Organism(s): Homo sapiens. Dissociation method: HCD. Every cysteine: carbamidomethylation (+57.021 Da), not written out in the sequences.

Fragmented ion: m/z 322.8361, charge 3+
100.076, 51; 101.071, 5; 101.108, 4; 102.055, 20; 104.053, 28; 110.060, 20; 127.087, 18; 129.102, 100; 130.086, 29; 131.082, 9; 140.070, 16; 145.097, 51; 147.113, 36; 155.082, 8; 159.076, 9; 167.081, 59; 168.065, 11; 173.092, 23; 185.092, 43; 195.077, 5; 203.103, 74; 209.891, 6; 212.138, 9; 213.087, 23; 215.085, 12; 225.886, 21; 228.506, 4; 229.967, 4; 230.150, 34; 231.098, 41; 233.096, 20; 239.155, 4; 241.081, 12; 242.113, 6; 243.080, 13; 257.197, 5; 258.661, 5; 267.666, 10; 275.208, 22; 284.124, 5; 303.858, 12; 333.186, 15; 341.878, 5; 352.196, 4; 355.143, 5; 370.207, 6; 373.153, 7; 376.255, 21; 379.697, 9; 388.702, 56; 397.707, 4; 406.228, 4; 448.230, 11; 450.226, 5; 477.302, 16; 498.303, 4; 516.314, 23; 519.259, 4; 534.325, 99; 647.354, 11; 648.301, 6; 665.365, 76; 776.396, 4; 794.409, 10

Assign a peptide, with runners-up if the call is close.
ATEMGTTKK
ID confidence: 99%
Also possible: none in contention

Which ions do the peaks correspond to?
y1+ +K at 147.113, y2+ +K at 275.208, y3+ +T at 376.255, y4+ +T at 477.302, y4++ at 239.155, y5+ +G at 534.325, y5++ at 267.666, y6+ +M at 665.365, y6++ at 333.186, y7+ +E at 794.409, y7++ at 397.707, y8++ +T at 448.230, b2+ +AT at 173.092, y1-H2O+ at 129.102, y1-NH3+ at 130.086, y2-H2O+ at 257.197, y4-H2O++ at 230.150, y5-H2O+ at 516.314, y5-H2O++ at 258.661, y6-H2O+ at 647.354, y7-H2O+ at 776.396, y7-H2O++ at 388.702, b2-H2O+ at 155.082, b3-H2O+ at 284.124, a2+ at 145.097, internal-GT-CO at 131.082, internal-GT at 159.076, internal-TT-H2O at 185.092, internal-TT at 203.103, internal-TE-H2O at 213.087, internal-TE at 231.098, immonium K at 101.108, immonium E at 102.055, immonium M at 104.053

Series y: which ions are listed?
y1, y2, y3, y4, y5, y6, y7 and y8.